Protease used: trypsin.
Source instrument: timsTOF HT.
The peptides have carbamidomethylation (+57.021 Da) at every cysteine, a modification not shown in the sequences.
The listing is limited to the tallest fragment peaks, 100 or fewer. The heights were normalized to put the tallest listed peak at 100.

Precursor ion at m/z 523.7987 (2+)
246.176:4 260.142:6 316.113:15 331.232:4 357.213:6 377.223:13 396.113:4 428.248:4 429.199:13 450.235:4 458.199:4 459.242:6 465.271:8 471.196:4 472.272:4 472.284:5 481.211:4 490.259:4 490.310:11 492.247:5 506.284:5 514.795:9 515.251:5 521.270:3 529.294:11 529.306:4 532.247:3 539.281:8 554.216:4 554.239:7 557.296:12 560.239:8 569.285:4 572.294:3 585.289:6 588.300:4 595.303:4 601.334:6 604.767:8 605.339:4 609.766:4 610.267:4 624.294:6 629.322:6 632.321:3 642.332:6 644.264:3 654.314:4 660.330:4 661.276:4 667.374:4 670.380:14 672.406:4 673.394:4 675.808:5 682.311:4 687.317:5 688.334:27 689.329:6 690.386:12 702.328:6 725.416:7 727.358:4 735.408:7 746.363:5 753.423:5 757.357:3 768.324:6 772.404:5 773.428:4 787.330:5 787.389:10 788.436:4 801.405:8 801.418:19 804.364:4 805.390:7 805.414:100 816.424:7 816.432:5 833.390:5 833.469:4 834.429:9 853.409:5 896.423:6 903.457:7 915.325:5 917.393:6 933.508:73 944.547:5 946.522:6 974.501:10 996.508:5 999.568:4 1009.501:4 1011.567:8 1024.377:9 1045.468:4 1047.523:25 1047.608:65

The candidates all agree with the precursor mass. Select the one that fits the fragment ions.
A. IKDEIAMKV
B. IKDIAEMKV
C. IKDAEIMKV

C, peptide IKDAEIMKV. Counting the matched b and y ions gives 7 for A, 7 for B and 10 for C.

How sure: very high
Peaks accounted for: 316.113 -> int DAE, 357.213 -> b3, 377.223 -> y3, 428.248 -> b4, 429.199 -> int DAEI, 490.310 -> y4, 514.795 -> precursor-H2O^2+, 539.281 -> b5-H2O, 557.296 -> b5, 601.334 -> y5-H2O, 670.380 -> b6, 690.386 -> y6, 773.428 -> a7, 801.418 -> b7, 805.414 -> y7, 933.508 -> y8